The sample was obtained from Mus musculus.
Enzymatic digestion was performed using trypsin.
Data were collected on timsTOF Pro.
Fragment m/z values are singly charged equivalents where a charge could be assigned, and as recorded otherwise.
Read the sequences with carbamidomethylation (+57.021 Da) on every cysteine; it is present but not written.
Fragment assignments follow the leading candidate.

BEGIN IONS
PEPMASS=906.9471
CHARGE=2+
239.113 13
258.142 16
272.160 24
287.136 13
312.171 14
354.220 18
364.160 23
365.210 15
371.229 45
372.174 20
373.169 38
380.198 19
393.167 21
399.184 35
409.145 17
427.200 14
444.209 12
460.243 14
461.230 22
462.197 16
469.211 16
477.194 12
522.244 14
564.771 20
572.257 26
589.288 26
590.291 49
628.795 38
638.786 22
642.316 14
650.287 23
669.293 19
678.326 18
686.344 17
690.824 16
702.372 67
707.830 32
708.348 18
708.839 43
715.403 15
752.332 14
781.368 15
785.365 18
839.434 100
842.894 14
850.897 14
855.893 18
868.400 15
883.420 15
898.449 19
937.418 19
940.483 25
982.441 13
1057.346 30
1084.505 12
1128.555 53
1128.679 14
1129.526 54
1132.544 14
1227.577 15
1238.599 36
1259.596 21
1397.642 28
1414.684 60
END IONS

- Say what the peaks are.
  y4 (460.243), y5 (589.288), y6 (702.372), y7 (839.434), y8 (940.483), y10 (1128.555), y10(2+) (564.771), y11(2+) (628.795), y13 (1414.684), y13(2+) (707.830), y5-NH3 (572.257), y11-H2O (1238.599), y13-NH3 (1397.642), a3 (258.142), p-NH3(2+) (898.449), internal-ISA (272.160), internal-DGIS (373.169)

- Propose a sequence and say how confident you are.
  IDGISAQGMTHLEAQNK, 99%

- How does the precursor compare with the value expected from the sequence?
  The computed m/z is 906.9491; the error is therefore -2.2 ppm.

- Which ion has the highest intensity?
  You are looking at y7 at m/z 839.434, which corresponds to the last 7 residues (HLEAQNK), charge 1+.

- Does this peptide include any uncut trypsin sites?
  Zero.